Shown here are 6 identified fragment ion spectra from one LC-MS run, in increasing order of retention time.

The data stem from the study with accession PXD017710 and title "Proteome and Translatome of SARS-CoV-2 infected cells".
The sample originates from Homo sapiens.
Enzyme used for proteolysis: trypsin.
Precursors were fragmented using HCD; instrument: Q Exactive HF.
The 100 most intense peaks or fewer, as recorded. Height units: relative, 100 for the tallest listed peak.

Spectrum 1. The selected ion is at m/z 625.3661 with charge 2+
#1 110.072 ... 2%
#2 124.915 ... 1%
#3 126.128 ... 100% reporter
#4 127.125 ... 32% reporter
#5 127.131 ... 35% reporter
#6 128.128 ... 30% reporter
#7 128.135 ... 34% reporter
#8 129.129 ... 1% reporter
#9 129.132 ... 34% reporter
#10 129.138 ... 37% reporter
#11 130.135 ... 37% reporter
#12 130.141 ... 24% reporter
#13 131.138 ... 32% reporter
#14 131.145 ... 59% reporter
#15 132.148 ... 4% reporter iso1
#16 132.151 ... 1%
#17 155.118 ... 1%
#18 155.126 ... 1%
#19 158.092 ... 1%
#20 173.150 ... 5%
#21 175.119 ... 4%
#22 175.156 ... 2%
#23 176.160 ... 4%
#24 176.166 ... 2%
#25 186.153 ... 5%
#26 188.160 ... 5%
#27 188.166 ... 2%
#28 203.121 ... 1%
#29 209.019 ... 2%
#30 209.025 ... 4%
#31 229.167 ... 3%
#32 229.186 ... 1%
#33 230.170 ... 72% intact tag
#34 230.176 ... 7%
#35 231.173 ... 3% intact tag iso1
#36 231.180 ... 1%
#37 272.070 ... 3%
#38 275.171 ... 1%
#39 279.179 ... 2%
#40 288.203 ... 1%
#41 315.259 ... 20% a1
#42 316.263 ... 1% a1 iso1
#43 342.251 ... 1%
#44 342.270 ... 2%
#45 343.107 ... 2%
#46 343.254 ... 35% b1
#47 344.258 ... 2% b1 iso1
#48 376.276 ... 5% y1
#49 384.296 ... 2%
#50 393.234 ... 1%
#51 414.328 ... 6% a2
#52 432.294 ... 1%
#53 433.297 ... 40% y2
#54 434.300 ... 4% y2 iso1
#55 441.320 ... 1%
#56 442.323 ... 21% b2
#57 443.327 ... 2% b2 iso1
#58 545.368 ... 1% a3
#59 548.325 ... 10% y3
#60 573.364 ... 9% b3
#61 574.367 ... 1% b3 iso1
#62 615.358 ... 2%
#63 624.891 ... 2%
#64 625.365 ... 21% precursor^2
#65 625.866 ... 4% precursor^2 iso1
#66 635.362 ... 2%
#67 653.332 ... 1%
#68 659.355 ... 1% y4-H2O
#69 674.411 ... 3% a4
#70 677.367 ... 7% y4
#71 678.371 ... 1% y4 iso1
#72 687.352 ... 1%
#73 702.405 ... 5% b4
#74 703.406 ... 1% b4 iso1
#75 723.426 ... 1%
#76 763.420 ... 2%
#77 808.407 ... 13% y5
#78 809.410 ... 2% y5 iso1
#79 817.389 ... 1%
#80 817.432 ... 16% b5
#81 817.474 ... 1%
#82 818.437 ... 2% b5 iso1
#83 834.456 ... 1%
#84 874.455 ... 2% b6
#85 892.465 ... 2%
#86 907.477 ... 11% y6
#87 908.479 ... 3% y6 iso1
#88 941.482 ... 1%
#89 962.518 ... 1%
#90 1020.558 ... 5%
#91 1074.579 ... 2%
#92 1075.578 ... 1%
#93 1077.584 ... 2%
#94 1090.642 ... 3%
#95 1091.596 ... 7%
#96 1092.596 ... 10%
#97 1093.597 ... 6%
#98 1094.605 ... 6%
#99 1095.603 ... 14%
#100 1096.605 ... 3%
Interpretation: (tmt)-LVMEDGK(tmt), probability 99%
Protein: Glutamine--tRNA ligase (QARS1, P47897) | Taxon: Homo sapiens | Order not shown by the fragments: none

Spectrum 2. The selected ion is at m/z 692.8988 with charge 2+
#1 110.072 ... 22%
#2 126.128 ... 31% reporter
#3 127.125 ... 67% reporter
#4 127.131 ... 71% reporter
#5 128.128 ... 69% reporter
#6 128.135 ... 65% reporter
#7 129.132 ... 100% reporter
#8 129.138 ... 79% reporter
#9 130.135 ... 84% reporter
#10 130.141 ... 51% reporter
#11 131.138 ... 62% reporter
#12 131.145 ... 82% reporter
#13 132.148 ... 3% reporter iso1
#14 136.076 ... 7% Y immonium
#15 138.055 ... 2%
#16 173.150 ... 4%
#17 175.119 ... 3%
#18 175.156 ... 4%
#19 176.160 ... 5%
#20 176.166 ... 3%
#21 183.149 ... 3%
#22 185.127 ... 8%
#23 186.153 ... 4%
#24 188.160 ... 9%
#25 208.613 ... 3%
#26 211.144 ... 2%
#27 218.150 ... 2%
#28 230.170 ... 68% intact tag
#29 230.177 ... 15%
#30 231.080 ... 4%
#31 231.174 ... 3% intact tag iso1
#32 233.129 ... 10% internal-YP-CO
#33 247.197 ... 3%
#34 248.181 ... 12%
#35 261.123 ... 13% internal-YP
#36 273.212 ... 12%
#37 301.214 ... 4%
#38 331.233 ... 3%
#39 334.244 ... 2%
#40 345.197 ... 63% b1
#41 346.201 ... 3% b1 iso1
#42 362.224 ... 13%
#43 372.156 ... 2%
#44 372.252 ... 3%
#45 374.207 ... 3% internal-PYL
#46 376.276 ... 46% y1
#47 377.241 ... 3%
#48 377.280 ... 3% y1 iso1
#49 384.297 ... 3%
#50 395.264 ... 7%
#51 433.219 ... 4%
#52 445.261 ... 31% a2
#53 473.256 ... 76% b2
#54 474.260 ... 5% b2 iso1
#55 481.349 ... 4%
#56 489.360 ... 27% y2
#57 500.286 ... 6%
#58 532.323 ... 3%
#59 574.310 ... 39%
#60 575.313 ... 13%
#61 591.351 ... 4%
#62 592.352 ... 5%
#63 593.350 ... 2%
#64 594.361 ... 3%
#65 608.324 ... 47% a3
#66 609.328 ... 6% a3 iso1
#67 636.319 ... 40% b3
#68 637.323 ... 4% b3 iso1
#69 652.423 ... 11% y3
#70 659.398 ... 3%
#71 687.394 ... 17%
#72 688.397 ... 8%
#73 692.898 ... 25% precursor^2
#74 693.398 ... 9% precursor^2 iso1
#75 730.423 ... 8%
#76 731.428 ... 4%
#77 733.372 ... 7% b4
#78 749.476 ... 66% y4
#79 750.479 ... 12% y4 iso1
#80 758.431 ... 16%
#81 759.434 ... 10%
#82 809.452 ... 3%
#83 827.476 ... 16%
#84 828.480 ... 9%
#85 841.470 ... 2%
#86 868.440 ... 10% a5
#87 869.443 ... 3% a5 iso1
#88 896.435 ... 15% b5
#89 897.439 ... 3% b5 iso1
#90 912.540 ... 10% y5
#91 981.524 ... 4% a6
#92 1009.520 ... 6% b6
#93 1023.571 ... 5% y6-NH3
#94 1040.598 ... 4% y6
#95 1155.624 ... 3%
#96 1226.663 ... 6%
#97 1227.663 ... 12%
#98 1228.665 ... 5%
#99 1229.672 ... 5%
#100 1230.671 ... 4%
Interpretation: (tmt)-DQYPYLK(tmt), probability 99%
Protein: Perilipin-2 (PLIN2, Q99541) | Taxon: Homo sapiens | Order not shown by the fragments: none

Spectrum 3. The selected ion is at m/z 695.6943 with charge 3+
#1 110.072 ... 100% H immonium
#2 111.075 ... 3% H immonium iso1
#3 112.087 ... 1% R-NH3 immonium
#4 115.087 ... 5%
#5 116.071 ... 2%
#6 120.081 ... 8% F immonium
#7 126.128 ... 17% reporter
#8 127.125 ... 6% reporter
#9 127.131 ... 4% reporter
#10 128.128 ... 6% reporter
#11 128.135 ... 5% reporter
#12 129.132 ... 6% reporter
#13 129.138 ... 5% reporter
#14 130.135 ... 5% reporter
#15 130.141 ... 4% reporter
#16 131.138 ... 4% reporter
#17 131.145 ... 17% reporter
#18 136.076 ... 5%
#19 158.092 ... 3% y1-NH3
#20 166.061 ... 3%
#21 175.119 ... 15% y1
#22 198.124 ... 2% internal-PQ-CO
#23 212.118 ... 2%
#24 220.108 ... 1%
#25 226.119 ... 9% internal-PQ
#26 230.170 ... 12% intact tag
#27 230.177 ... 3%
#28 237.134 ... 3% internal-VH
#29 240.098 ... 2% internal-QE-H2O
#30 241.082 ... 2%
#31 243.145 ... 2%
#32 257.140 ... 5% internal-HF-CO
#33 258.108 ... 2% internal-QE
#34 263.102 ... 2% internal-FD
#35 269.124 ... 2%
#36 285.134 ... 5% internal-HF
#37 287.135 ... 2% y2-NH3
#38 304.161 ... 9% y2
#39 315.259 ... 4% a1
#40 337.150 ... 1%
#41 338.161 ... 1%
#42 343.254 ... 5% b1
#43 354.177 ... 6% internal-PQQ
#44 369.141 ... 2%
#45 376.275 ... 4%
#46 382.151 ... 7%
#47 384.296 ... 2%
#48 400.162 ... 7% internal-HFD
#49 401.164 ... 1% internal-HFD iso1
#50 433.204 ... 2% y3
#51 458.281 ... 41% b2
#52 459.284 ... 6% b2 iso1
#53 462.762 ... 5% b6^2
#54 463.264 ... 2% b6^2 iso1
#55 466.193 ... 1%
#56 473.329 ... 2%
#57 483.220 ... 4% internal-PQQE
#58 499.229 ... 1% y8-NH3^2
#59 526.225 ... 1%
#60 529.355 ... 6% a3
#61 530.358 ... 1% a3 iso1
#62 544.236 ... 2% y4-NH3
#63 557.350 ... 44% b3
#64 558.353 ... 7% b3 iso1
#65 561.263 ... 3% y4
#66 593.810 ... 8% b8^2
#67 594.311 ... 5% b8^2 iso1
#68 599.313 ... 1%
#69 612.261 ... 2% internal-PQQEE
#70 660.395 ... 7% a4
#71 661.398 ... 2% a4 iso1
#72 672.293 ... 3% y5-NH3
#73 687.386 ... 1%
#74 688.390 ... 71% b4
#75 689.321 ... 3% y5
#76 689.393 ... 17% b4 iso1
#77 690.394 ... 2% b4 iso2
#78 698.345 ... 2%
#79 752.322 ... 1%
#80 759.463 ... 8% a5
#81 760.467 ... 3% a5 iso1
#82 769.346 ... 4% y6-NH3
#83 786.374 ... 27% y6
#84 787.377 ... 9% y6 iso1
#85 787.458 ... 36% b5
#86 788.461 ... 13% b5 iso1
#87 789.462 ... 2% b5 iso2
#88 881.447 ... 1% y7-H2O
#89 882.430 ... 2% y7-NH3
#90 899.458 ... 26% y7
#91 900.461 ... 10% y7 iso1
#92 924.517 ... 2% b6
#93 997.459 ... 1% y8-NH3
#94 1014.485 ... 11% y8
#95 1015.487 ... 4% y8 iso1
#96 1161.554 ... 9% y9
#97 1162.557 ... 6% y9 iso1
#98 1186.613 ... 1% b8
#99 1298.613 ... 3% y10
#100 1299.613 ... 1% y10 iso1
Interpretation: (tmt)-IDVMVHFDLPQQEER, probability 99%
Protein: ATPase family AAA domain-containing protein 3B (ATAD3B, Q5T9A4) | Taxon: Homo sapiens | Order not shown by the fragments: none

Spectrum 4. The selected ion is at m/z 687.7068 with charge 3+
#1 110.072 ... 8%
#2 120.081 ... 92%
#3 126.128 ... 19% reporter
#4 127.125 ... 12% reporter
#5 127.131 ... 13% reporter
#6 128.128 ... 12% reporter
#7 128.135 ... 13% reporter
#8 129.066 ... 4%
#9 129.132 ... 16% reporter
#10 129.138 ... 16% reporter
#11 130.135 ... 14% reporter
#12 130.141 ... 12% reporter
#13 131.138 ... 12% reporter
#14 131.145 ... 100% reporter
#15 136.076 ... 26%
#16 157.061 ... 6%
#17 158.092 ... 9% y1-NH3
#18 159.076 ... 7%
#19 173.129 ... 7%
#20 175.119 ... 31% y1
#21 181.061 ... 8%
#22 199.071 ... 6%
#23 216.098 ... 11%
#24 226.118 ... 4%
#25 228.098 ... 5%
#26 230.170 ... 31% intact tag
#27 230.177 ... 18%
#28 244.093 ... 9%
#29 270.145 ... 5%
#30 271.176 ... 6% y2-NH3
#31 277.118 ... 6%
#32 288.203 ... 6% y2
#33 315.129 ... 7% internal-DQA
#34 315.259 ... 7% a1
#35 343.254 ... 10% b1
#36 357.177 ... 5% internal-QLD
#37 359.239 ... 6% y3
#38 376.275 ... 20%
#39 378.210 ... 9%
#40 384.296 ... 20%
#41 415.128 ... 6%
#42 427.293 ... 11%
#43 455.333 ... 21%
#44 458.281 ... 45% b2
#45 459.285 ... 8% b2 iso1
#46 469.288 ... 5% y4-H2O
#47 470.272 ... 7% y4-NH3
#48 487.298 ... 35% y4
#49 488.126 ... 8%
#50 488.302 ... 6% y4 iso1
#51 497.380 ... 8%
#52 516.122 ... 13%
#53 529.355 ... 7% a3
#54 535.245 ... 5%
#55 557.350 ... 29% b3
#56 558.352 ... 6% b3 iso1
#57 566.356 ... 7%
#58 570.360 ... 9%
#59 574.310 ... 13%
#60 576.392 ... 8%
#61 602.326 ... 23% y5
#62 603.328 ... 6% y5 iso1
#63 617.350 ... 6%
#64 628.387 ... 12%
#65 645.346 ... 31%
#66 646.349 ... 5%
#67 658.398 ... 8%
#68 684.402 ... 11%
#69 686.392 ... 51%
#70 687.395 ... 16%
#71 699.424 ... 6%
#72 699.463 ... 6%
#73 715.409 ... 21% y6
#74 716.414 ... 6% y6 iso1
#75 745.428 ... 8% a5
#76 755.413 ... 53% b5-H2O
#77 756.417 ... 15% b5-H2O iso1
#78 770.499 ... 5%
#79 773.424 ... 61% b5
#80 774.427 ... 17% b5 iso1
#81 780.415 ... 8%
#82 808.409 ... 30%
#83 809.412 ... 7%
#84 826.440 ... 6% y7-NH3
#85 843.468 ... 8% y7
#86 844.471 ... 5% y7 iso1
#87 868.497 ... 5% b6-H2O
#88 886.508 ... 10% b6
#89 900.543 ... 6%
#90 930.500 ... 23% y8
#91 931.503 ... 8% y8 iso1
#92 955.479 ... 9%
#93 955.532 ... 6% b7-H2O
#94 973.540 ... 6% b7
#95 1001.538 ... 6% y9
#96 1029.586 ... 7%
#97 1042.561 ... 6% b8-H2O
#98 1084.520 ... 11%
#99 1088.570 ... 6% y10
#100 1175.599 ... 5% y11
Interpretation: (tmt)-IDVESLSSASQLDQALR, probability 99%
Protein: Epithelial splicing regulatory protein 1 (ESRP1, Q6NXG1) | Taxon: Homo sapiens | Order not shown by the fragments: E4-S5

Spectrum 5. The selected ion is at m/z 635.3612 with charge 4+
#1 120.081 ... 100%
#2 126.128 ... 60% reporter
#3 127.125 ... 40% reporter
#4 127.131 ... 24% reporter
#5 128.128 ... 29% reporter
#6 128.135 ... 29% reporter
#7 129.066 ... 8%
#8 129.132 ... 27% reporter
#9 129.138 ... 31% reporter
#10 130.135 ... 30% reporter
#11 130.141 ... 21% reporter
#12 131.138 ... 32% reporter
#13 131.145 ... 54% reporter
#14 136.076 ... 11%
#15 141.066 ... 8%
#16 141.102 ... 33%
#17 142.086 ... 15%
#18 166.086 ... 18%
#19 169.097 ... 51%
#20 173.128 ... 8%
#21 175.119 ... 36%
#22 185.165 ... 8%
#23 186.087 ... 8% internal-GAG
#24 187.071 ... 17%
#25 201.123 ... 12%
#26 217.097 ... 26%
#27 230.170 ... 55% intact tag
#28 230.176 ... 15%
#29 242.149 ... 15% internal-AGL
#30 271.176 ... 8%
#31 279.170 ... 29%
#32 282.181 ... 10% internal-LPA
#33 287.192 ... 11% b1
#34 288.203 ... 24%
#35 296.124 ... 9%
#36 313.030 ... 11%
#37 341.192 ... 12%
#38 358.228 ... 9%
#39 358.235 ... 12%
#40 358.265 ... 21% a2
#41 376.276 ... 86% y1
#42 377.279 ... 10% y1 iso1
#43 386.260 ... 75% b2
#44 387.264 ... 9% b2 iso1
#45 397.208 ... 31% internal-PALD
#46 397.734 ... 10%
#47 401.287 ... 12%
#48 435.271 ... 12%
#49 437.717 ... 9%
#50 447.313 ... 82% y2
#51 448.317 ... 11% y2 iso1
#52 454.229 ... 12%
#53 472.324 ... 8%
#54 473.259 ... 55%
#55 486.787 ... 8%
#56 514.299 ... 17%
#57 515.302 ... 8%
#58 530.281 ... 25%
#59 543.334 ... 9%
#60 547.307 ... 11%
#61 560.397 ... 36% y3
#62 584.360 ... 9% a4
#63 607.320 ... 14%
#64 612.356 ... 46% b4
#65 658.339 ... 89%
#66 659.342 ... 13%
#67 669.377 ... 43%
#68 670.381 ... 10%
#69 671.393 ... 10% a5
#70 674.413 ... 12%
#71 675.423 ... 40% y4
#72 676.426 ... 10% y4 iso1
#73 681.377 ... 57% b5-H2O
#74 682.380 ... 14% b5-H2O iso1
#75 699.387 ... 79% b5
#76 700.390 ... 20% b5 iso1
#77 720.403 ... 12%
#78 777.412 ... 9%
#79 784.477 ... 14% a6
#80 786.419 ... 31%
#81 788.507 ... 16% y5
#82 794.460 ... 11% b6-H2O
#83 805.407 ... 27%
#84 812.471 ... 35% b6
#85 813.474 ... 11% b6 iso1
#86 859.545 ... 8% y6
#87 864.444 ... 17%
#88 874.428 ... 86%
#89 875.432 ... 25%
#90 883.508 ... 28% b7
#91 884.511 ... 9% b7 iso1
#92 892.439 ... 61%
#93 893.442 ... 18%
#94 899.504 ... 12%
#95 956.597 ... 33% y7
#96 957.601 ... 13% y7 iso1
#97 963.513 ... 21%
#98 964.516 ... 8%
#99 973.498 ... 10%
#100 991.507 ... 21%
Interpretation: (tmt)-GVPESLASGEGAGAGLPALDLAK(tmt), probability 99%
Protein: Putative hydrolase DDAH2 (DDAH2, O95865) | Taxon: Homo sapiens | Order not shown by the fragments: P3-E4, S8-L16

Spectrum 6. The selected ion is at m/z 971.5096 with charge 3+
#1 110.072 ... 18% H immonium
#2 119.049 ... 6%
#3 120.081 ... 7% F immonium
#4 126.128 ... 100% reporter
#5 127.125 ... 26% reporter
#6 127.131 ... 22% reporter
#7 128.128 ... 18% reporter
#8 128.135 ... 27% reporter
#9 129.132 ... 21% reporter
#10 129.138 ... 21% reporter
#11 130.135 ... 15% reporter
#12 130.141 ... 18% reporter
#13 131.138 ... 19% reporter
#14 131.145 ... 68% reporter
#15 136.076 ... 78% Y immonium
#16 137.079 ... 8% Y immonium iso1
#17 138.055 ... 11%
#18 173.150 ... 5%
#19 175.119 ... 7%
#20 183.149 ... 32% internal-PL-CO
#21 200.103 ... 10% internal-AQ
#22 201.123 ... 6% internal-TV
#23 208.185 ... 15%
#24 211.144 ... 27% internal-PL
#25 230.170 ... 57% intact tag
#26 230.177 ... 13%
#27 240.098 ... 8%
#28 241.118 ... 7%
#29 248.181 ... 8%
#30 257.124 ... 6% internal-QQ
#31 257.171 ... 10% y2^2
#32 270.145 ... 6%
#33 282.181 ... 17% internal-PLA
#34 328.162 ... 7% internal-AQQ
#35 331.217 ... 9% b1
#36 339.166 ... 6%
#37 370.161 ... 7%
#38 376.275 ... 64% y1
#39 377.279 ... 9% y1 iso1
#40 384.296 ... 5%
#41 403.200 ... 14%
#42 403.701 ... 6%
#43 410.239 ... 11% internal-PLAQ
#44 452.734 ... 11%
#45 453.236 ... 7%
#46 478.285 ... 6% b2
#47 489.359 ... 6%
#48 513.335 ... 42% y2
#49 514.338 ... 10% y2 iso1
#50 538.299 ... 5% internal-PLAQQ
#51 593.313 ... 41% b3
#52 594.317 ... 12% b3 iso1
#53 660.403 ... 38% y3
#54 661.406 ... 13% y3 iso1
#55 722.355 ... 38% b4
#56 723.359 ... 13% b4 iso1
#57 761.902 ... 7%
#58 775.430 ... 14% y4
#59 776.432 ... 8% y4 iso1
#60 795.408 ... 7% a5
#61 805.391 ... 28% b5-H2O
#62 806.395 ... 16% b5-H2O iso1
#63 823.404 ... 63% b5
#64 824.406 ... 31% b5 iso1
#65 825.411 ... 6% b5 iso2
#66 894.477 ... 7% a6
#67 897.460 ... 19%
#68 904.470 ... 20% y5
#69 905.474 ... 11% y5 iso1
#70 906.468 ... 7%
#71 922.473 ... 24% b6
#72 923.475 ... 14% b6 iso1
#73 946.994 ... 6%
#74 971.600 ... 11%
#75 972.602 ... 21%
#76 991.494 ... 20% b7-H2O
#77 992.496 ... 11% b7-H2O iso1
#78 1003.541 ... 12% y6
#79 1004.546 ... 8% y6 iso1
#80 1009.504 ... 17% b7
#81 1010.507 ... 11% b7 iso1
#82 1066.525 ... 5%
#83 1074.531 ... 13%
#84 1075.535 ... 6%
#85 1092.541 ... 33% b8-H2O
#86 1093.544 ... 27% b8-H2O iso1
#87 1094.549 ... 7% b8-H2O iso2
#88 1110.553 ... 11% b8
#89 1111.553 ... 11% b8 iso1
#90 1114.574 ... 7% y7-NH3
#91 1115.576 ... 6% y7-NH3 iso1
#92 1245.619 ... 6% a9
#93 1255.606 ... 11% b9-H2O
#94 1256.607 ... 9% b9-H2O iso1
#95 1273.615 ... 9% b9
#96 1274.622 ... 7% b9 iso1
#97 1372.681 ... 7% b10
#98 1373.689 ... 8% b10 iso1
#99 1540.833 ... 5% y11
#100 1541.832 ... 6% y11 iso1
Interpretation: (tmt)-TFDETVSTYVPLAQQVEDFHK(tmt), probability 99%
Protein: Targeting protein for Xklp2 (TPX2, Q9ULW0) | Taxon: Homo sapiens | Order not shown by the fragments: P11-Q15